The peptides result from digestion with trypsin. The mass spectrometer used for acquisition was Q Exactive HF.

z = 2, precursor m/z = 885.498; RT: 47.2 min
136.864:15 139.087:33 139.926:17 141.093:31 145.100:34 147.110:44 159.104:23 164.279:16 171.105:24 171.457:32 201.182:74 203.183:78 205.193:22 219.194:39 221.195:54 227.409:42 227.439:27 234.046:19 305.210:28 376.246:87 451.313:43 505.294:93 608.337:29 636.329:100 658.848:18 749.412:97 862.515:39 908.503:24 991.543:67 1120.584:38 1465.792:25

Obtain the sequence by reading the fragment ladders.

Since the precursor at m/z 885.498 has charge 2+, its neutral mass is 1768.981 Da.

Reading from the N-terminal end, the b series starts at a proton (1.007):
b1 376.246: +375.239 = A with the terminal +304.21
b2 505.294: +129.048 = E
b3 636.329: +131.035 = M
b4 749.412: +113.083 = L/I
b5 862.515: +113.103 = L/I
b6 991.543: +129.028 = E
b7 1120.584: +129.041 = E
Remainder from the last b ion to MH+ minus water: 631.39 = an unresolved gap

Partial sequence: (+304.21)-AEMLLEE[631.39]. Any L could be I.

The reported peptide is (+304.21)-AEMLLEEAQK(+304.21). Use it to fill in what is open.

631.39 Da is AQK(+304.21), whose residues add up to 631.396.
Peptide mass: 1768.985 Da (calculated).

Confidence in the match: 99%
Fragment matches: 305.21 cleaved tag, 376.25 b(1), 451.31 y(1), 505.29 b(2), 608.34 a(3), 636.33 b(3), 749.41 b(4), 862.52 b(5), 908.50 y(5), 991.54 b(6), 1120.58 b(7)